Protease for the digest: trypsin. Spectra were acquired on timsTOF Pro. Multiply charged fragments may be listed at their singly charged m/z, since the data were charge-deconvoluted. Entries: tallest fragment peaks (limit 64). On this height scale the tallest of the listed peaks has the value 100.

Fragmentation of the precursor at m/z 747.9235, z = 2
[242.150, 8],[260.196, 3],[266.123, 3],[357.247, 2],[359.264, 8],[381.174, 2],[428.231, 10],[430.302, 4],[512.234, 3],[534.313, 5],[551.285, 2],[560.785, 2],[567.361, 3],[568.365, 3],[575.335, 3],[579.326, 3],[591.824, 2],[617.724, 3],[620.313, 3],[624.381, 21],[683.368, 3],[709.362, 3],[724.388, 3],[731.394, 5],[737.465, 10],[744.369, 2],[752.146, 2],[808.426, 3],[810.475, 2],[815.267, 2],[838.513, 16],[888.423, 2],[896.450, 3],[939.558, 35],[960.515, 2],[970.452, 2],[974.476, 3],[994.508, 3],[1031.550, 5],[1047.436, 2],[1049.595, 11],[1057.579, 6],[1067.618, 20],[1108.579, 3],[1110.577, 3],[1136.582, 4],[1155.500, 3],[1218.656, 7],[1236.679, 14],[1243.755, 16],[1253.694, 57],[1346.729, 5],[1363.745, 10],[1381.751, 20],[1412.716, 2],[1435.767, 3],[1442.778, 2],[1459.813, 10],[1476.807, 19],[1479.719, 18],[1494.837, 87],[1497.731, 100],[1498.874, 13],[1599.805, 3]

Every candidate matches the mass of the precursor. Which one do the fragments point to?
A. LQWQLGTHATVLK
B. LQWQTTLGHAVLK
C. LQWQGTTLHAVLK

B, i.e. LQWQTTLGHAVLK.

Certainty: almost certain, 99%
Fragment annotation: b2+ (242.15) | y2+ (260.20) | GHA internal (266.12) | y3+ (359.26) | b3+ (428.23) | y4+ (430.30) | y10++ (534.31) | y5+ (567.36) | y6+ (624.38) | y7+ (737.47) | y8+ (838.51) | y9+ (939.56) | y10+ (1067.62) | a10+ (1108.58) | b10+ (1136.58) | y11-NH3+ (1236.68) | y11+ (1253.69) | y12-H2O+ (1363.75) | y12+ (1381.75) | parent+ (1494.84)